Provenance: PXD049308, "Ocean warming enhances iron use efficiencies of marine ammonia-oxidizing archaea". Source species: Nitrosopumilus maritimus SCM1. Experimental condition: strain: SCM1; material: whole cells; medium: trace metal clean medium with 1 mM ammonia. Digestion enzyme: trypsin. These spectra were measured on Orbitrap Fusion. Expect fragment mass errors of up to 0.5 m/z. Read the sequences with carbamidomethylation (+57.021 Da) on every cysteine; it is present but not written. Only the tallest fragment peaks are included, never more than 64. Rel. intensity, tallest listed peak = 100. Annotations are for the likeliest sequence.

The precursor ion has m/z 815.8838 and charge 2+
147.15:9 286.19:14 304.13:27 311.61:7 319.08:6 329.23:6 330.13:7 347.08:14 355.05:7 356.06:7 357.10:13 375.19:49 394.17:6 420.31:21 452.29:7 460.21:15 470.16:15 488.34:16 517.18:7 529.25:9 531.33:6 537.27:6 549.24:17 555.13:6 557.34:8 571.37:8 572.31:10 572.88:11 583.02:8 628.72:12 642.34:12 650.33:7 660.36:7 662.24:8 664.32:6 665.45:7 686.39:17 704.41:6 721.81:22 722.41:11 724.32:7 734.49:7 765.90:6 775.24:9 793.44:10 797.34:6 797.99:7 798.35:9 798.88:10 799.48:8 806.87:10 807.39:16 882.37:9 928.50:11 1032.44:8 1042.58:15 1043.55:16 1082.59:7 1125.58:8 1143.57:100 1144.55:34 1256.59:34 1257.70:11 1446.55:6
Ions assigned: y1 +K 147.15, y3 +GD 319.08, y4 +T 420.31, y5 +E 549.24, y6 +H 686.39, y7 +I 799.48, y8 +E 928.50, y9 +N 1042.58, y10 +T 1143.57, y11 +I 1256.59, y12^2+ +A 664.32, y13^2+ +D 721.81, b3 +TSD 304.13, b4 +A 375.19, b5 +I 488.34, b10 1082.59, y5-H2O 531.33, y10-H2O 1125.58, b3-H2O 286.19, b4-H2O 357.10, b5-H2O 470.16, b6-H2O 571.37, a5 460.21, y10^2+ or b6-NH3 572.31, precursor-H2O^2+ 806.87, y10 iso1 1144.55, y11 iso1 1257.70
Candidates:
* TSDAITNEIHETGDK, probability 0.99
Elemental formula: C66H107N19O29
Precursor mass error: +3.0 ppm
Matched intensity: 62%
Cleavages seen: 12 of 14
Source protein: Uncharacterized protein (Nmar_1778, A9A3X4)
Location: 68-82
Observed mass: 1629.753 Da
Residues the ladder does not order: T1-S2, G13-D14